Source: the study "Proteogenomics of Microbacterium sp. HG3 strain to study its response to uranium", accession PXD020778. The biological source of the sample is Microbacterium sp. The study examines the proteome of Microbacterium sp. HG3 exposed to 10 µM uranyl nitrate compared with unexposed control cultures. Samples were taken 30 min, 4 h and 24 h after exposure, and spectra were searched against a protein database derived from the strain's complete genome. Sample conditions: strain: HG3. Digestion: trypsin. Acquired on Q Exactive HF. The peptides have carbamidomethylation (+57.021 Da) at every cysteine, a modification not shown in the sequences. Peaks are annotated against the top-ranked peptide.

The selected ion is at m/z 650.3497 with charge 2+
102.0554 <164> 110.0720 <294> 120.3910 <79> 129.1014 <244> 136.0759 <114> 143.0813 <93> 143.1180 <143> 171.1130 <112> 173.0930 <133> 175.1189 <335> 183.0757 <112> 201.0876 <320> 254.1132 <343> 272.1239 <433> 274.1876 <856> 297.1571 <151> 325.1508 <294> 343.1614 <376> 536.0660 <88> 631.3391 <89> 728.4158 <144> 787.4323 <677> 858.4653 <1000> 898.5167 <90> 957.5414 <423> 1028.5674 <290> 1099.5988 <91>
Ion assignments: 175.1189 y1 +R, 274.1876 y2 +V, 631.3391 y5 +ELD, 787.4323 y7 +GV, 858.4653 y8 +A, 957.5414 y9 +V, 1028.5674 y10 +A, 1099.5988 y11 +A, 201.0876 b2 +EA, 272.1239 b3 +A, 343.1614 b4 +A, 183.0757 b2-H2O, 254.1132 b3-H2O, 325.1508 b4-H2O, 102.0554 a1, 173.0930 a2, 143.0813 int(AA), 143.1180 int(AV-CO), 171.1130 int(AV)
Candidates:
  EAAAVAGVELDVR (0.99)
Formula: C55H94N16O20; Mass error: +1.4 ppm; Bonds covered: 8 of 12; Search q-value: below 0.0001; Residues whose order the peaks leave open: E1-A2, G7-V8, E9-D11